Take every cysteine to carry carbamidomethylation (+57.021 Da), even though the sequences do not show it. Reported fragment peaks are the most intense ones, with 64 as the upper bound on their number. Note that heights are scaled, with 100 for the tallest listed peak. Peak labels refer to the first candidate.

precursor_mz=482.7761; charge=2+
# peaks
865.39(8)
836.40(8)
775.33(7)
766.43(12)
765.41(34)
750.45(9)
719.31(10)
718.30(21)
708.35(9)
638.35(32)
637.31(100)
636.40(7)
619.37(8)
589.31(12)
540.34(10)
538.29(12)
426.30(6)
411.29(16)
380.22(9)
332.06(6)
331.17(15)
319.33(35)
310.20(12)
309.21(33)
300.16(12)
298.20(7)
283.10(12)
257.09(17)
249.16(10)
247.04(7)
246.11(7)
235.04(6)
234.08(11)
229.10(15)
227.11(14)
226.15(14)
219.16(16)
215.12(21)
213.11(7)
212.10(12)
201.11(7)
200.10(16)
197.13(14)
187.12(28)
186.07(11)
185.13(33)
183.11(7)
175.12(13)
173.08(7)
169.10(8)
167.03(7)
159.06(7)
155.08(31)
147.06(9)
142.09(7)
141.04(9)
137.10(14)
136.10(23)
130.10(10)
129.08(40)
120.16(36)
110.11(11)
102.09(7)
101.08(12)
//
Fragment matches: y1 +R[Label:13C(6)15N(4)] (185.13), y2 +L (298.20), y3 +L (411.29), y4 +E (540.34), y5 +P (637.31), y5^2 (319.33), y6 +A (708.35), y7 +G (765.41), y8 +A (836.40), b2 +AG (129.08), b3 +A (200.10), b4 +G (257.09), y1-H2O (167.03), y5-H2O (619.37), b3-NH3 (183.11), a2 (101.08), a4 (229.10), a5 (300.16), y5 13C (638.35), y7 13C (766.43)
What it could be:
1. AGAGAPELLR[Label:13C(6)15N(4)] | firm
Chemical formula: C35[13C]6H71N9[15N]4O13
Calculated mass: 963.5377 Da
Share of listed intensity explained: 44%
Bond coverage: 8 of 9
Protein's organism: Homo sapiens
Measured neutral mass: 963.538 Da

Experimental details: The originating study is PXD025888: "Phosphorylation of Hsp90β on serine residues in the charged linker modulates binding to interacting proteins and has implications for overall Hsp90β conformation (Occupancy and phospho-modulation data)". Species of origin: Homo sapiens. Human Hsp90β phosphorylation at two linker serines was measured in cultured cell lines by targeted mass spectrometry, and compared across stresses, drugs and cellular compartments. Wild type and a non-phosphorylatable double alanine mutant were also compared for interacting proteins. The instrument used was Orbitrap Fusion. Expect fragment mass errors of up to 0.5 m/z.